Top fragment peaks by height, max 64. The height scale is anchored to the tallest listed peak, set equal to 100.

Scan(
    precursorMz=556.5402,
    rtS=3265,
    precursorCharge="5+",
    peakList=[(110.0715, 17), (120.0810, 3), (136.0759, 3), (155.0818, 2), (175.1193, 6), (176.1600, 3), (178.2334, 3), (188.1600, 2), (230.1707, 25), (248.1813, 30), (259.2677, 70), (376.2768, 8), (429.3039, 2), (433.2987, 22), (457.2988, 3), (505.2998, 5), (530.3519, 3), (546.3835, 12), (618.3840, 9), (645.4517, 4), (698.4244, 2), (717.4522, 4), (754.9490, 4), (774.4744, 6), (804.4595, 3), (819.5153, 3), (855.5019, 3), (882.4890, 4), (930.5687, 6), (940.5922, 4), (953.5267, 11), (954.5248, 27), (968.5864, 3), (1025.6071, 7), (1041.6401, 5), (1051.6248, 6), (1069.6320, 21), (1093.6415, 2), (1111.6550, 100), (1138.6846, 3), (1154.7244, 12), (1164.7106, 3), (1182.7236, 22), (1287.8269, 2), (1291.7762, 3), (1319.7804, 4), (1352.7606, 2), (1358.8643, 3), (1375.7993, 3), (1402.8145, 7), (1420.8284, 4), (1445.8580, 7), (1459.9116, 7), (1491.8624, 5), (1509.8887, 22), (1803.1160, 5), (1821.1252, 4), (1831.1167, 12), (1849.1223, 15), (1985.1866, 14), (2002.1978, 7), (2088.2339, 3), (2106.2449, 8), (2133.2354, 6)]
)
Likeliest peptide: (tmt)-AANRVNITIHTAK(tmt)PGMVIGK(tmt)
Confidence: high, 99%
Mods: a TMT 6/10/11-plex tag on the N-terminus, a TMT 6/10/11-plex tag on K13 and a TMT 6/10/11-plex tag on K20 | Elemental formula: C115[13C]12H219N32[15N]3O31S | Calculated mass: 2777.6671 Da | Matched intensity: 41% | Taxon: Bacillus subtilis | Measured neutral mass: 2777.665 Da | Order not fixed by the main ion series: A1-N6, P14-M16
Marked peaks: 376.28 is y1, 433.30 is y2, 546.38 is y3, 645.45 is y4, 930.57 is y7, 1287.83 is y8, 1358.86 is y9, 1459.91 is y10, 855.50 is b6, 968.59 is b7, 1069.63 is b8, 1182.72 is b9, 1319.78 is b10, 1420.83 is b11, 1491.86 is b12, 1849.12 is b13, 1138.68 is y17-NH3^2+, 1051.62 is b8-H2O, 1164.71 is b9-H2O, 1402.81 is b11-H2O, 1831.12 is b13-H2O, 1985.19 is b15-H2O, 940.59 is a7, 1041.64 is a8, 1154.72 is a9, 1291.78 is a10, 1821.13 is a13, 530.35 is internal-TAK(tmt), 110.07 is immonium H, 230.17 is intact tag

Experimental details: Material from Bacillus subtilis PY79 was analysed. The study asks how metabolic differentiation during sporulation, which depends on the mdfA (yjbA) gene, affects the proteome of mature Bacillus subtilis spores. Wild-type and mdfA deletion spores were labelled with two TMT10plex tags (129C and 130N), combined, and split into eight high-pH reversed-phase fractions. Sample details: strain: PY79; material: mature spores; extract: high pH reversed-phase peptide fraction; fraction: 8. The digest was prepared with trypsin. Instrument of acquisition: Orbitrap Fusion.